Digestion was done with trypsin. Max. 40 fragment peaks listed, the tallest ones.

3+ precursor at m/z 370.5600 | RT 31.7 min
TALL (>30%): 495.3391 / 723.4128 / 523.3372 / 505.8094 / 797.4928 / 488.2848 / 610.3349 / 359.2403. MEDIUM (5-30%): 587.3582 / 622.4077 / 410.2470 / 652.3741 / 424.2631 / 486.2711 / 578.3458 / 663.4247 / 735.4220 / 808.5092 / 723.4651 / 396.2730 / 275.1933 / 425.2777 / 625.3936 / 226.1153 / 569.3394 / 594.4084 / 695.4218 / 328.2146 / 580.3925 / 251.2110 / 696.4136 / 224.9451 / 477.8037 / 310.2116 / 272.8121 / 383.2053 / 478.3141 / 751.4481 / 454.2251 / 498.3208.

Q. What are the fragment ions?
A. {"310.21": "int(PIV)", "359.24": "y3", "410.25": "b4", "488.28": "y4", "495.34": "a5", "505.81": "y9^2", "523.34": "b5", "569.34": "y5-18", "587.36": "y5", "594.41": "a6", "622.41": "b6", "751.45": "b7", "797.49": "y7"}

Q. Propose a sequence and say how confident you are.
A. VGRPIVEALR
P(correct): 90%
Also possible: -

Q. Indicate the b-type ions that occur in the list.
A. b4, b5, b6 and b7.

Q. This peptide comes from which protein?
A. Gem-associated protein 4 (GEMIN4, P57678), residues 42 to 51.

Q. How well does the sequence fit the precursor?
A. The calculated m/z is 370.5645, so the error is -12.1 ppm.